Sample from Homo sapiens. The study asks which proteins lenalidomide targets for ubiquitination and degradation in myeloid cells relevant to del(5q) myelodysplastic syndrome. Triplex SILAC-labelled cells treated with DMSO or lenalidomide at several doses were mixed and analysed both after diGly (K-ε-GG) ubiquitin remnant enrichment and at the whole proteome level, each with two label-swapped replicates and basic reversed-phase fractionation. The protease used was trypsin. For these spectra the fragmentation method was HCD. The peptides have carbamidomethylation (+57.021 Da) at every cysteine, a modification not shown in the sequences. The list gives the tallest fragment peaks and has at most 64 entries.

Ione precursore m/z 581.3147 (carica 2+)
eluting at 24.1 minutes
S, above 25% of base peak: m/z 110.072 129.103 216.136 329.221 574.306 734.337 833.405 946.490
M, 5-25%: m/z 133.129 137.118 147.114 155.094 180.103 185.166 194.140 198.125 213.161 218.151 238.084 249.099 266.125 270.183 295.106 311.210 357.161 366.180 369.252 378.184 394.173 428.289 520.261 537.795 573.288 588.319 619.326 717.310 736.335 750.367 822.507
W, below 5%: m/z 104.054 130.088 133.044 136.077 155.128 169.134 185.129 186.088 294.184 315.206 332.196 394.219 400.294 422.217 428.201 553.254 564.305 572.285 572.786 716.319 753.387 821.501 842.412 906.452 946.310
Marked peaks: y_1-H2O 129.10; y_8 946.49; b_2 216.14; y_6 734.34; y_7 833.41; y_5 574.31; b_3 329.22; y_3 378.18; b_3-H2O 311.21; y_1 147.11; b_4 428.29; int. VCP 357.16; int. LV-CO 185.17; y_6-NH3 717.31; b_2-H2O 198.13; b_5 588.32; int. LV 213.16; y_2 218.15; y_9 2+ 537.80; y_1-NH3 130.09; int. PVCA 428.20; a_4 400.29; imm. C(cam) 133.04
Call: SKLVCPVCAK [99%]
Modifications: only the fixed ones
Formula: C49H88N14O14S2
Taxon: Homo sapiens
Precursor neutral mass: 1160.615 Da
Order not fixed by the main ion series: P6-V7